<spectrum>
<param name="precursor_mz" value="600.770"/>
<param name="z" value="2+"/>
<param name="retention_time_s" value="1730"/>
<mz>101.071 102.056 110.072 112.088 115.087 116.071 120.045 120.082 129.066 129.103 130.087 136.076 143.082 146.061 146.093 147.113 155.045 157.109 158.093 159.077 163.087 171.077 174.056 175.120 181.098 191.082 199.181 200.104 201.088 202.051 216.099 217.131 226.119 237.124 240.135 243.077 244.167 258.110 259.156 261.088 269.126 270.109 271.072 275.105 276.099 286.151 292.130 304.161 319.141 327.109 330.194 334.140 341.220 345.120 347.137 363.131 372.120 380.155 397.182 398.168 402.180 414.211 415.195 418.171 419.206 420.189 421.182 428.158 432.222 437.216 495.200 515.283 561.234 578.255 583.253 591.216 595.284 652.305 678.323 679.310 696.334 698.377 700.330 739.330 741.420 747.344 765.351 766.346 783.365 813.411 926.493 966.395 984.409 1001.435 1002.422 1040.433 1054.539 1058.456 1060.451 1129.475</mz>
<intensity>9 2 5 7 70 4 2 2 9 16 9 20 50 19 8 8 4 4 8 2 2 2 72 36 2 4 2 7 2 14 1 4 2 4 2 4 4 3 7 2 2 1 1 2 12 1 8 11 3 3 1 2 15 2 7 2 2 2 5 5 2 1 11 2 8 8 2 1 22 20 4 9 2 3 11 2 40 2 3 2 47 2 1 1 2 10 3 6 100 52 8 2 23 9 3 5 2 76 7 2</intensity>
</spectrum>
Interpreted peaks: 175.120 [y1], 304.161 [y2], 432.222 [y3], 595.284 [y4], 696.334 [y5], 783.365 [y6], 1001.435 [y7], 1058.456 [y8], 143.082 [b2], 200.104 [b3], 418.171 [b4], 157.109 [y1-H2O], 158.093 [y1-NH3], 286.151 [y2-H2O], 414.211 [y3-H2O], 415.195 [y3-NH3], 578.255 [y4-NH3], 678.323 [y5-H2O], 679.310 [y5-NH3], 765.351 [y6-H2O], 766.346 [y6-NH3], 984.409 [y7-NH3], 115.087 [a2], 129.066 [AG internal], 258.110 [QE internal], 276.099 [GW(+31.99) internal], 292.130 [YQ internal], 345.120 [GW(+31.99)S-H2O internal], 347.137 [AGW(+31.99) internal], 363.131 [GW(+31.99)S internal], 101.071 [imm Q], 102.056 [imm E], 112.088 [imm R-NH3], 136.076 [imm Y]
Candidate peptides:
1) AAGW(+31.99)STYQER: 90%
Modified residues: dioxidation on W4
Theoretical neutral mass: 1199.5207 Da
Backbone bonds with an ion: 8 of 9
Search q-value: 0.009
Neutral mass: 1199.525 Da

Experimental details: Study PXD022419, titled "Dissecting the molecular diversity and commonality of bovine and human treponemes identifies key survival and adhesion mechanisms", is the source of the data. Experimental condition: organism: Treponema sp. T19; material: cell pellet. Digestion protease: trypsin. What were the spectra measured on? Q Exactive.